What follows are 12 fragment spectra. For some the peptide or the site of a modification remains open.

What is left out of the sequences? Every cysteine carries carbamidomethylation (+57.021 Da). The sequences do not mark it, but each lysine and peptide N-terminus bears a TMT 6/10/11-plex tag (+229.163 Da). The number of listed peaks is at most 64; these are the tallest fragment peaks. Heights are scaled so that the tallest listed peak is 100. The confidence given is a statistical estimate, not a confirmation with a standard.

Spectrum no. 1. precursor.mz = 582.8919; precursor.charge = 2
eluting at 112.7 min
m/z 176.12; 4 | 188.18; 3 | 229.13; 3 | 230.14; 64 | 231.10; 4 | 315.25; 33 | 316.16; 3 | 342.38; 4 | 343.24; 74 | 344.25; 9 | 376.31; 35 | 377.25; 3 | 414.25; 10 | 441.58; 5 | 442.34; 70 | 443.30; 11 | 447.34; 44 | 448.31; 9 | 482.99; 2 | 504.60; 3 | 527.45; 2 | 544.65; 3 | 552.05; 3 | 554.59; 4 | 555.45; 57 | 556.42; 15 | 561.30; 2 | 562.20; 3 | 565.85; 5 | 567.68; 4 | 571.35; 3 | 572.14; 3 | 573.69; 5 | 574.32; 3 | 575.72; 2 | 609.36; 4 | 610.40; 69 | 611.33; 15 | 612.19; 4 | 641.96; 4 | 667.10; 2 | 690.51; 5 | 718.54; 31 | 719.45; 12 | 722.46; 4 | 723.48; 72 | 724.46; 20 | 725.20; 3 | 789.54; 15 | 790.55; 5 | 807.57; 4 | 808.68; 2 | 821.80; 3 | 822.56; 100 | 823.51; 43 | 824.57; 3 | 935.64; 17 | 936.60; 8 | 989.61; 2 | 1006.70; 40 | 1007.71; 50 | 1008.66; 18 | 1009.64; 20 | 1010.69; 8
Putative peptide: not identified

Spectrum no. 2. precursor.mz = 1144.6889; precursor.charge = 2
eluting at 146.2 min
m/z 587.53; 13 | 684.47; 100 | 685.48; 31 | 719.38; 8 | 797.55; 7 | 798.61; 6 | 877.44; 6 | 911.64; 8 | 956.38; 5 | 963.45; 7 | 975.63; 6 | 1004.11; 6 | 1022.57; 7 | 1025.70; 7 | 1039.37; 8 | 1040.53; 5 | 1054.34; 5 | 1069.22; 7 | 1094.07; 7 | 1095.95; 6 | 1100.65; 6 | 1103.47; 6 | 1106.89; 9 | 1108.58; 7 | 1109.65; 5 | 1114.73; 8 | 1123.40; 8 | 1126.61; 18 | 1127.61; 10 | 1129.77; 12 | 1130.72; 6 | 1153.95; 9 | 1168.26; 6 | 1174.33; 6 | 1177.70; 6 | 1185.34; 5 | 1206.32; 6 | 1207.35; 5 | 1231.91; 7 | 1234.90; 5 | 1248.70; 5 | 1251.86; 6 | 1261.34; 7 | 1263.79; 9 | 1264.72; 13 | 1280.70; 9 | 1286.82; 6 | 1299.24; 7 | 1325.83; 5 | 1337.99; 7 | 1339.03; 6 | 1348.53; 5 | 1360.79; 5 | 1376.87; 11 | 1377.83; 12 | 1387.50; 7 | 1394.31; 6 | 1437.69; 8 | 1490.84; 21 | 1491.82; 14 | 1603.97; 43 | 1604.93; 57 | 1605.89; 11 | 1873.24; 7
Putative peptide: unknown

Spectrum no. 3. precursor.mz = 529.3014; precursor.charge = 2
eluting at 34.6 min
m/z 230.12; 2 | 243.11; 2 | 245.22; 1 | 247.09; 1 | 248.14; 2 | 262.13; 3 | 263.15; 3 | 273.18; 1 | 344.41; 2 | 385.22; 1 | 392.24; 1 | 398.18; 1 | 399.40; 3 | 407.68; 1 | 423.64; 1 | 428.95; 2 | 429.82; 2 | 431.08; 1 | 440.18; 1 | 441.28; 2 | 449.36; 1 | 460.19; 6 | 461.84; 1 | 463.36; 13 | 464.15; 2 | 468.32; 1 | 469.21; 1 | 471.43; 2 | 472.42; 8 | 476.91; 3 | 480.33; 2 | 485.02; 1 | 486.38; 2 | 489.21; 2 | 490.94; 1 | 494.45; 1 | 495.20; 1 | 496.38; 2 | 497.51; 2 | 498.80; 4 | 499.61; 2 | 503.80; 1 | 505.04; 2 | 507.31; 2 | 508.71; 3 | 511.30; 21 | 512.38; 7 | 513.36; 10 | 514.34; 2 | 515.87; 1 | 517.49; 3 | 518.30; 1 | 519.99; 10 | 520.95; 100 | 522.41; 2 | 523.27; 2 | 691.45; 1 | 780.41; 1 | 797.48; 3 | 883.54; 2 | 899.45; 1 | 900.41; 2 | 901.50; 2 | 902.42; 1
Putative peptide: no peptide assigned

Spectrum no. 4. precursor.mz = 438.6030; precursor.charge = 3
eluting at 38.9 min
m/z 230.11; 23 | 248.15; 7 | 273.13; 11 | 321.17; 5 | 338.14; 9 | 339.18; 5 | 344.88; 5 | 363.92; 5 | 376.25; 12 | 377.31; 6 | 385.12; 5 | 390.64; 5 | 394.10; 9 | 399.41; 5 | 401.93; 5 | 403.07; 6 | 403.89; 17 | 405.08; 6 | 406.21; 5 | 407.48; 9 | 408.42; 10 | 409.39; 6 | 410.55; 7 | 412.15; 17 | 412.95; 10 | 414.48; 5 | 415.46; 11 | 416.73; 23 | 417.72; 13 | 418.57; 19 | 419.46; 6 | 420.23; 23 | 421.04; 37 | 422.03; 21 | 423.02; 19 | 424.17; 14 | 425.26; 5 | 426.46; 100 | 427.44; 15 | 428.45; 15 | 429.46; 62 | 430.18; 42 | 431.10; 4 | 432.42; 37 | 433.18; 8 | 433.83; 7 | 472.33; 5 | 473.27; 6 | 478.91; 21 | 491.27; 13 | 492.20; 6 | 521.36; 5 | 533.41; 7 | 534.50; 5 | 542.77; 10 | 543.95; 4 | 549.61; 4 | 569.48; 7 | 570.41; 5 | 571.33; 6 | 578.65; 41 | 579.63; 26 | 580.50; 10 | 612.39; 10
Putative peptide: unknown

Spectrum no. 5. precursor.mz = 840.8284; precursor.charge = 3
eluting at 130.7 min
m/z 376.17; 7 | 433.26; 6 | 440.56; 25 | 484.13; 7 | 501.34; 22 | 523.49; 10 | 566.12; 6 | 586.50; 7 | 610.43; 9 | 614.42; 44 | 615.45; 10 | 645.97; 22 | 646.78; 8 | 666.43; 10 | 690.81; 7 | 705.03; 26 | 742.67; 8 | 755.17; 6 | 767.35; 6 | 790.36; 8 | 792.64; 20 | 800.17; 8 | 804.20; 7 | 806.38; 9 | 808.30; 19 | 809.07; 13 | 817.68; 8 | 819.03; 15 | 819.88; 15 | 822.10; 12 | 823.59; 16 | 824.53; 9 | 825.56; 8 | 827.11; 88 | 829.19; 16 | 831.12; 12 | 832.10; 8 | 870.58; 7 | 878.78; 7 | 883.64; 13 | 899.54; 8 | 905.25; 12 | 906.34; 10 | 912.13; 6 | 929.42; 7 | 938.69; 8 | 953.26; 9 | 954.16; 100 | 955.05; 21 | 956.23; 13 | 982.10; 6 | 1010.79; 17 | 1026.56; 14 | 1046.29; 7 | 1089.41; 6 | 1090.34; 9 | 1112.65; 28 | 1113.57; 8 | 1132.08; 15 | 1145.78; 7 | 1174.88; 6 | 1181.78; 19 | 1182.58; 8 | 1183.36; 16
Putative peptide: LSALPPEGGKPYLESFK [0.95]
Peaks accounted for: 376.17 -> y1, 501.34 -> b3, 523.49 -> y2, 610.43 -> y3, 614.42 -> b4, 615.45 -> b4 M+1, 705.03 -> b10^2, 792.64 -> y10^2, 954.16 -> y13^2, 1010.79 -> y14^2, 1046.29 -> y15^2, 1112.65 -> y7, 1113.57 -> y7 M+1

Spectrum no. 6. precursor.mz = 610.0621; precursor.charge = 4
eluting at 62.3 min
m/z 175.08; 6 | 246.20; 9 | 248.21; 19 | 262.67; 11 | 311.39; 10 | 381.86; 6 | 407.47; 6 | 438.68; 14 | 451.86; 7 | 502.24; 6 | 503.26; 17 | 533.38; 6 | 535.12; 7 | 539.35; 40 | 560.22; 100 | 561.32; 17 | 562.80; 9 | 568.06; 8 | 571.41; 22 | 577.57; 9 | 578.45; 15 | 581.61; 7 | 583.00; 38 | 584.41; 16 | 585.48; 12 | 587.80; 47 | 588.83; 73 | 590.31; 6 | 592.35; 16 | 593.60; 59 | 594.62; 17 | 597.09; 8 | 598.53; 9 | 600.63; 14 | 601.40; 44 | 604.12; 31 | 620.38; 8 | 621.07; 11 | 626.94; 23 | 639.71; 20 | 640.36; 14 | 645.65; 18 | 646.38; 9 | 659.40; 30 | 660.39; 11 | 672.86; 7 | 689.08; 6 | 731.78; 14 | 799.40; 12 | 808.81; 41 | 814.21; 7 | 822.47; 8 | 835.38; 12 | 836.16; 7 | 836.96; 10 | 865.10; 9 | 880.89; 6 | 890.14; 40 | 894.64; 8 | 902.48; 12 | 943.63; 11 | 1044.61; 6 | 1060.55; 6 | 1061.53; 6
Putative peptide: unknown

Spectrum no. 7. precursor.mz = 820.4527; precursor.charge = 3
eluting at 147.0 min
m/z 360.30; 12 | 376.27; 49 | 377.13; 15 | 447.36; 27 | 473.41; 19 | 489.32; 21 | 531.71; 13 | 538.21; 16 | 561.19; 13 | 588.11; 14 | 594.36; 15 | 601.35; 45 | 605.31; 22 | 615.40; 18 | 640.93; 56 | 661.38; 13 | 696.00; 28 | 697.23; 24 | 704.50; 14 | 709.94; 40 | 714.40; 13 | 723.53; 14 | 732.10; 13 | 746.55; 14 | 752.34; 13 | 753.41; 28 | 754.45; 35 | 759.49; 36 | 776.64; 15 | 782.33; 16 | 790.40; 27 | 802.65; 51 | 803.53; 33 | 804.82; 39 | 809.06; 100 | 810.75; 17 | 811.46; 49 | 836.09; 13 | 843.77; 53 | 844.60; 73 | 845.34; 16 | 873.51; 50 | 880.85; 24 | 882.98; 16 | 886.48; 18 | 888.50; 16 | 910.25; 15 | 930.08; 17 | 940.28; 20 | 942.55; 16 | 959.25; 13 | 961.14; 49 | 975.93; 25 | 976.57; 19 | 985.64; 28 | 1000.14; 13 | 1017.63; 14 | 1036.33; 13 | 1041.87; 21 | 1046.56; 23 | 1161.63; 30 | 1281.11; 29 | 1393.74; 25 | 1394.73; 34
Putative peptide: IMQEAFLVQEVVELPVTER [0.90]
Peaks accounted for: 601.35 -> y5, 709.94 -> b10^2, 714.40 -> y6 or b4-NH3, 759.49 -> b11^2, 802.65 -> b5, 803.53 -> b5 M+1, 809.06 -> b12^2, 843.77 -> y7, 873.51 -> b13^2, 942.55 -> y8, 1041.87 -> y9, 1161.63 -> b8

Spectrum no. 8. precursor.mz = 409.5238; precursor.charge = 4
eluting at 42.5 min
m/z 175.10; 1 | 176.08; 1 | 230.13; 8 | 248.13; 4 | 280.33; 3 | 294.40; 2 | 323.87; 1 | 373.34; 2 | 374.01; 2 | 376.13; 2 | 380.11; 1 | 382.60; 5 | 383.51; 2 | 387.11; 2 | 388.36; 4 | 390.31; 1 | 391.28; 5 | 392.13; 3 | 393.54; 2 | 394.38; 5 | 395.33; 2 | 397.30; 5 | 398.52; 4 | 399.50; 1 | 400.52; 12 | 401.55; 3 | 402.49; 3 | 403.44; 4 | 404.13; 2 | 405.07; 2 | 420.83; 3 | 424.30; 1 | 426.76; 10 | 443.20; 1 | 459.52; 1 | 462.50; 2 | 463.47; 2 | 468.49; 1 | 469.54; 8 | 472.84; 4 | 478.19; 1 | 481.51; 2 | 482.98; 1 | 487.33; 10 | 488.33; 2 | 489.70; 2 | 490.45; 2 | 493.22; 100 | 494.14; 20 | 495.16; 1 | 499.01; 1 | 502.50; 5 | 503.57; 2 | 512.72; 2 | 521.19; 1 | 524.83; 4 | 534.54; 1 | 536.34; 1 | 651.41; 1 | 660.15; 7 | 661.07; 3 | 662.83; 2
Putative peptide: unassigned

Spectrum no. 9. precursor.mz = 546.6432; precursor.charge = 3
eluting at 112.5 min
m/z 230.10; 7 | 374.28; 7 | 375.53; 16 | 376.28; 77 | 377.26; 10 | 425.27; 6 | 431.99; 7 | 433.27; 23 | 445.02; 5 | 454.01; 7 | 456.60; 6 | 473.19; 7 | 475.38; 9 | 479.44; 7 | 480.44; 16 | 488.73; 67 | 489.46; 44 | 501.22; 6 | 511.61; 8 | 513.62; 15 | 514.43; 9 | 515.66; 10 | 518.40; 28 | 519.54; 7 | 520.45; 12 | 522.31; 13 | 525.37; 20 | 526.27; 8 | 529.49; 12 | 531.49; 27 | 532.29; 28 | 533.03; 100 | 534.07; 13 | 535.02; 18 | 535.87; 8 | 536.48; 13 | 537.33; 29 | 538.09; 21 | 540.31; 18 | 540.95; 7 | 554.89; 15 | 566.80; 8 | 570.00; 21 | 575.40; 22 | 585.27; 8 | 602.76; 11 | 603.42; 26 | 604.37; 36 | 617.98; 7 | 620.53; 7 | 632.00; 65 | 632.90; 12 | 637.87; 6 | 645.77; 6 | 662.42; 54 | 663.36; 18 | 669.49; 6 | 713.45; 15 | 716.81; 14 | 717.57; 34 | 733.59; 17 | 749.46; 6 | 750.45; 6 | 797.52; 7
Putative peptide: unknown

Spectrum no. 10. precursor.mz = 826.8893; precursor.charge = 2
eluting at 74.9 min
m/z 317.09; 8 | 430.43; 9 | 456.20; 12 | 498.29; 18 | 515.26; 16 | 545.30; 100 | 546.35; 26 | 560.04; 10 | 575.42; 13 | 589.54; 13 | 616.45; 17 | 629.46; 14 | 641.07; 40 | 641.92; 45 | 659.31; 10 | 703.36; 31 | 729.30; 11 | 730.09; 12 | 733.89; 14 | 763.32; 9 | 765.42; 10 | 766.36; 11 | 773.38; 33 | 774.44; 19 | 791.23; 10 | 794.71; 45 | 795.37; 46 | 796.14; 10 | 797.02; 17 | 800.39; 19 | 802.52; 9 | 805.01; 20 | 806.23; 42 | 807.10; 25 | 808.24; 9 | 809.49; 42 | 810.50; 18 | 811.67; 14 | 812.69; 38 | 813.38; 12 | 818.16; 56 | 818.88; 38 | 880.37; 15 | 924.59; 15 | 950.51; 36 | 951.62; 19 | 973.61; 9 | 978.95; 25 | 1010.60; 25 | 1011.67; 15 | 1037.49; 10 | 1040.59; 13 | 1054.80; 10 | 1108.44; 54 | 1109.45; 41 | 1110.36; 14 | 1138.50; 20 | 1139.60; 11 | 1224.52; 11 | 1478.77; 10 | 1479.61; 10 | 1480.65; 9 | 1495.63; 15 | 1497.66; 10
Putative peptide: none found

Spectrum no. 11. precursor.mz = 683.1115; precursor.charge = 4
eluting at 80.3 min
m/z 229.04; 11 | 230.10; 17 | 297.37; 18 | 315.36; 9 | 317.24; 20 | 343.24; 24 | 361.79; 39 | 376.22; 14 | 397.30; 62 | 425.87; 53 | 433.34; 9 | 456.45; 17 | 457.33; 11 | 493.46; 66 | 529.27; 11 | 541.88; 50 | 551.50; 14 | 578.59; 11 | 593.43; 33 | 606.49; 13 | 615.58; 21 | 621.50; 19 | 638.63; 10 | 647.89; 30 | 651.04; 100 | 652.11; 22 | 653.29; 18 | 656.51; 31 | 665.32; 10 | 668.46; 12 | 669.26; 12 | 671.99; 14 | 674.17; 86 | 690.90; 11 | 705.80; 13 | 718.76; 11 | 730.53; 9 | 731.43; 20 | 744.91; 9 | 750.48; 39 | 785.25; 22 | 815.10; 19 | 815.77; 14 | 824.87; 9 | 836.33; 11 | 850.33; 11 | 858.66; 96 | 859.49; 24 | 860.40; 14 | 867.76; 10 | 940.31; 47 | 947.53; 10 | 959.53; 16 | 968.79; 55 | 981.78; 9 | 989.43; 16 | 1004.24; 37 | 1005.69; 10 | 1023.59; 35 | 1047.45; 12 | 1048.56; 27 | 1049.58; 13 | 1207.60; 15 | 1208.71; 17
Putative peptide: GM[Oxidation]SLSEHALSTAVVRNTHGCK [0.25]; none of these [0.75]
Peaks accounted for: 297.37 -> y3^2, 376.22 -> y1, 425.87 -> b6^2, 493.46 -> a3, 551.50 -> y7^2, 593.43 -> y3, 730.53 -> y4, 815.10 -> b14^2, 836.33 -> y13^2, 850.33 -> b6, 940.31 -> y15^2, 1048.56 -> y17^2

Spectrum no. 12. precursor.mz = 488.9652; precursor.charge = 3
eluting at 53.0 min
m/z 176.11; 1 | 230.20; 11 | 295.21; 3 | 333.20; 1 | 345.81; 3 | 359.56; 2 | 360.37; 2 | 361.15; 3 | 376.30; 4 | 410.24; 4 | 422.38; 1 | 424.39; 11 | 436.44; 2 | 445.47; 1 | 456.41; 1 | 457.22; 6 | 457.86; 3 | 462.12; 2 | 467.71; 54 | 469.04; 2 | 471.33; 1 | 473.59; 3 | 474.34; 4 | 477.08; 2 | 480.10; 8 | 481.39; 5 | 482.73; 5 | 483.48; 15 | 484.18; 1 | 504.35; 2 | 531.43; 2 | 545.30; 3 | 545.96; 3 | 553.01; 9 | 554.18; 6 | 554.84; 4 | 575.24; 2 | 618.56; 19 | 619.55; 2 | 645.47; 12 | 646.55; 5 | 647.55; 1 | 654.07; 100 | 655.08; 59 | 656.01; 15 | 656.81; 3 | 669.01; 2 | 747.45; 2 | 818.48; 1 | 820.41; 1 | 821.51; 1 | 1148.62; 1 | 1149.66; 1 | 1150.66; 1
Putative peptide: unknown

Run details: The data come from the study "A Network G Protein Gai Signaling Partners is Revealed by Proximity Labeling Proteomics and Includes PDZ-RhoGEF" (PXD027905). Species sampled: Homo sapiens. Reduction with DTT, chloroacetamide alkylation, trypsin digestion, C18 desalting, TMT10plex labeling, pooled, high-pH reversed-phase fractionation into 8 fractions; nano-LC C18 50 cm, Orbitrap Fusion, multinotch SPS-MS3 quantitation. Protease used: trypsin. MS instrument: Orbitrap Fusion | fragmentation: CID. Fragment masses are of low resolution, good to about 0.5 m/z.